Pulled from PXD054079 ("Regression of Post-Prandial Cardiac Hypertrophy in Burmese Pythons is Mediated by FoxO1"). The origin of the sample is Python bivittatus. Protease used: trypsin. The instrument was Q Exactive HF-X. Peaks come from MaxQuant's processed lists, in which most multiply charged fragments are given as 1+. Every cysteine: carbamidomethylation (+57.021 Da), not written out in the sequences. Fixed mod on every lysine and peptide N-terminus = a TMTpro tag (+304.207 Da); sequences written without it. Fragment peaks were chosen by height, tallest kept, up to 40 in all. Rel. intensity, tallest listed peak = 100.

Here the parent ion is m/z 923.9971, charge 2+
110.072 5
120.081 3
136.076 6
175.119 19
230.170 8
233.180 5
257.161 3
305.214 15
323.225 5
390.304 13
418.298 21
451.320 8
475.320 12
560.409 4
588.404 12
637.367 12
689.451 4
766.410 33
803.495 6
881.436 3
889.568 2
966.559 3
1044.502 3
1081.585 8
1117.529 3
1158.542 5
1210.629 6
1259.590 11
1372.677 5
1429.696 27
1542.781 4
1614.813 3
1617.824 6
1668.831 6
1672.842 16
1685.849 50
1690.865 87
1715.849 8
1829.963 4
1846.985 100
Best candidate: IGITNYDEYSLVR - 99%
PTMs: only the fixed ones
Formula: C77[13C]7H132N18[15N]2O26
Precursor error: -0.0 ppm
Backbone bonds with an ion: 9 of 12
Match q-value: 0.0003
Source protein: Talin-1 isoform X1 (TLN1, A0A9F2WIY9)
Taxon: Python bivittatus
Fragment ions:
110.072 5 ?
120.081 3 ?
136.076 6 imm(Y)
175.119 19 y1
230.170 8 ?
233.180 5 ?
257.161 3 y2-NH3
305.214 15 tag ion
323.225 5 ?
390.304 13 a1
418.298 21 b1
451.320 8 ?
475.320 12 b2
560.409 4 a3
588.404 12 b3
637.367 12 y5
689.451 4 b4
766.410 33 y6
803.495 6 b5
881.436 3 y7
889.568 2 ?
966.559 3 b6
1044.502 3 y8
1081.585 8 b7
1117.529 3 ?
1158.542 5 y9
1210.629 6 b8
1259.590 11 y10
1372.677 5 y11
1429.696 27 y12
1542.781 4 ?
1614.813 3 ?
1617.824 6 ?
1668.831 6 ?
1672.842 16 ?
1685.849 50 ?
1690.865 87 ?
1715.849 8 ?
1829.963 4 ?
1846.985 100 prec